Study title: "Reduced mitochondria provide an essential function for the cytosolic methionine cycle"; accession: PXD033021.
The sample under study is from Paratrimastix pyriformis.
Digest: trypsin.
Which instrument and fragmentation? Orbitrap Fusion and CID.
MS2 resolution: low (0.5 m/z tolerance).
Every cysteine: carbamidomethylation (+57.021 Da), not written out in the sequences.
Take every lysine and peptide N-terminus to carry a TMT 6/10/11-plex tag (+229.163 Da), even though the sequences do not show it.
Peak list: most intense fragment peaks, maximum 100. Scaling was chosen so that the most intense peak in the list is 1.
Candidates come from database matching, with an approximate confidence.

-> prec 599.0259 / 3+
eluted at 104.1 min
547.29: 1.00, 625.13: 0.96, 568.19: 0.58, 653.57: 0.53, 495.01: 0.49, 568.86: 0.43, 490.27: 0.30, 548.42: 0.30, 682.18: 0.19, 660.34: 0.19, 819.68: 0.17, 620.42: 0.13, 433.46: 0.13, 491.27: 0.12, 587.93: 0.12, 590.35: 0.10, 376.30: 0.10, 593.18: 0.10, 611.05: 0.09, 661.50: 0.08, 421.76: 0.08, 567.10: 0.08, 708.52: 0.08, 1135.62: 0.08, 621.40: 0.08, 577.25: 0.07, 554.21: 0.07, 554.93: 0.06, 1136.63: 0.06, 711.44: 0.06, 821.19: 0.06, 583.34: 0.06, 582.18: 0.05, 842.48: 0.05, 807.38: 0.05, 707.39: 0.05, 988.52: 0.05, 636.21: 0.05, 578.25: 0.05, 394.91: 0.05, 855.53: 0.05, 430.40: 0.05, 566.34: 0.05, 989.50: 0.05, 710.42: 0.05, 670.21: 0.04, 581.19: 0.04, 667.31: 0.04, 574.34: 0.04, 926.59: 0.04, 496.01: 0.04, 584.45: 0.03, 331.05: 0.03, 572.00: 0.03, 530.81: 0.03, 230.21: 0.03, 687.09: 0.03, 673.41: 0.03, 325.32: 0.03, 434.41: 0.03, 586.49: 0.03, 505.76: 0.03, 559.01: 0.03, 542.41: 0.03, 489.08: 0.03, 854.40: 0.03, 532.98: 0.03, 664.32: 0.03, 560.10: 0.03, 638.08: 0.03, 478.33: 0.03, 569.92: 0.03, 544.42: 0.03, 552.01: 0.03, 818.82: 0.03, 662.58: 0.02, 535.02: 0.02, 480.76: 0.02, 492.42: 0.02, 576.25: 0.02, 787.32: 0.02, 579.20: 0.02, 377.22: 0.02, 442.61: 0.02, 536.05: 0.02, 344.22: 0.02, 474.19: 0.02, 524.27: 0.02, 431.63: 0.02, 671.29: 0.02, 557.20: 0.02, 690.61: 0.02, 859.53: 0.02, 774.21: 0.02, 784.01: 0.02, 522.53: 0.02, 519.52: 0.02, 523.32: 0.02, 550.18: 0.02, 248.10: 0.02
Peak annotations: y1 +K at 376.30, y2 +G at 433.46, y3 +G at 490.27, y4 +G at 547.29, y5 +I at 660.34, y6 +F at 807.38, b3 +RGV at 542.41, b6 +FVA at 859.53, b7 +E at 988.52, b7(2+) at 495.01, b8 +F at 1135.62, b8(2+) at 568.19, b9(2+) +I at 625.13, b10(2+) +G at 653.57, b11(2+) +G at 682.18, b12(2+) +G at 710.42, precursor-H2O(3+) at 593.18, y1 isotope at 377.22, y2 isotope at 434.41, y3 isotope at 491.27, y4 isotope at 548.42, y5 isotope at 661.50, b8 isotope at 1136.63
Candidates, best first:
- RGVFVAEFIGGGK [0.99]
Modifications: only the fixed ones
Chemical formula: C78[13C]8H137N19[15N]2O20
Monoisotopic mass: 1794.0558 Da
Matched intensity: 60%
Bonds covered: 8 of 12
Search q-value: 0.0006
Precursor neutral mass: 1794.056 Da
Order not fixed by the main ion series: R1-V3, F4-A6